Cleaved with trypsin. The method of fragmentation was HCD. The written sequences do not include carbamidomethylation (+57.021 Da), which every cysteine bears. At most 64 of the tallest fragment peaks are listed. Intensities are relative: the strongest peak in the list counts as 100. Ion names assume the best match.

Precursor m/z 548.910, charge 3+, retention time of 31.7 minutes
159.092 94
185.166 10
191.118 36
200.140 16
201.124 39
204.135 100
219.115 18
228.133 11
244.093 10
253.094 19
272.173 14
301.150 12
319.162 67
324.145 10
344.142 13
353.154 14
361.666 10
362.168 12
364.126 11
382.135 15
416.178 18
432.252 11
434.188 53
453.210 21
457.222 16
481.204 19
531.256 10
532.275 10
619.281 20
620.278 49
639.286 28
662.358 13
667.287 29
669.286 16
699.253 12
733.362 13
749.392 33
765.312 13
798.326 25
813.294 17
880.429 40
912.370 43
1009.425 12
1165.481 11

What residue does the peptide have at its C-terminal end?
K (lysine).

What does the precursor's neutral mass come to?
1643.708 Da, where the mass equals 3 times (m/z − 1.00728).

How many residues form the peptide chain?
A total of 13 residues.

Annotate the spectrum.
159.09 (Imm-W), 201.12 (a2), 204.14 (y2), 253.09 (internal-DH), 301.15 (y3-H2O), 319.16 (y3), 324.15 (internal-HW), 344.14 (b3), 364.13 (internal-EDH-H2O), 382.14 (internal-EDH), 416.18 (y4-H2O), 434.19 (y4), 453.21 (a4), 481.20 (b4), 620.28 (y5), 639.29 (a5), 667.29 (b5), 733.36 (y6), 798.33 (b6), 912.37 (b7)

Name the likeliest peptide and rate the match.
VEDHWMNLWDN(+0.98)GK, 99%

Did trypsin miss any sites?
Missed sites: 0.